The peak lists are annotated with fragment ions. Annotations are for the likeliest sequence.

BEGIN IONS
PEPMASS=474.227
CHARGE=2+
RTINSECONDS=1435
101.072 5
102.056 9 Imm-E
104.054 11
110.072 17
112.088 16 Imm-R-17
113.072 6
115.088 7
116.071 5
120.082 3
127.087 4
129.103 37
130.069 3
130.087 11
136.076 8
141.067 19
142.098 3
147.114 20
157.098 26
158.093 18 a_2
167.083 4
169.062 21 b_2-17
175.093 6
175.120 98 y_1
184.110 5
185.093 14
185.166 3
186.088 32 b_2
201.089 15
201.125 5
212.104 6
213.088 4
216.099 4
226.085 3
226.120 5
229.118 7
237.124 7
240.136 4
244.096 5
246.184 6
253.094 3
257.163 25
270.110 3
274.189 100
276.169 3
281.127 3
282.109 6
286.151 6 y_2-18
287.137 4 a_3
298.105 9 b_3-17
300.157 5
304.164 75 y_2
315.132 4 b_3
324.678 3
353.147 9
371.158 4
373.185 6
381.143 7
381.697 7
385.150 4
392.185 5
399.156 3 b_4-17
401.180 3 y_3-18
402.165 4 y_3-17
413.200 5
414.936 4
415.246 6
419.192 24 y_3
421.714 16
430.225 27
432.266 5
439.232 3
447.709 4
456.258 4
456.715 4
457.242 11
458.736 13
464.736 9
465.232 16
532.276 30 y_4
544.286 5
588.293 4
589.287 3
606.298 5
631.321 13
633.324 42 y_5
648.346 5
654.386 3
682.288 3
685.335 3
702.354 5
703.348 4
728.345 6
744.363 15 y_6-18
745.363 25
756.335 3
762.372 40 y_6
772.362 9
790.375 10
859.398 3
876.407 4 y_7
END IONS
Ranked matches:
#1 ANETIDER	99%
Modifications: none
Molecular formula: C37H62N12O17
Intensity explained: 39%
Cleavages seen: 7 of 7
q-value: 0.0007
Protein: Cytochrome b-c1 complex subunit Rieske, mitochondrial (100134921, Q1G0W2)
Protein positions: 100-107
Observed mass: 946.439 Da

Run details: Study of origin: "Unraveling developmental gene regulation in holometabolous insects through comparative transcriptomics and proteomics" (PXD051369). Derived from Bombyx mori. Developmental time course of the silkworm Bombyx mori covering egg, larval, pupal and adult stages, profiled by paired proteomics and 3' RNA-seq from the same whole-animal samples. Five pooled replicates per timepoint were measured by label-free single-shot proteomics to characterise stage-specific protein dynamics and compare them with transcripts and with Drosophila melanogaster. Sample details: material: whole animal; time: egg, freshly laid (white); stage: egg. Peptides were generated by digestion with trypsin. Instrument: Orbitrap Exploris 480, HCD.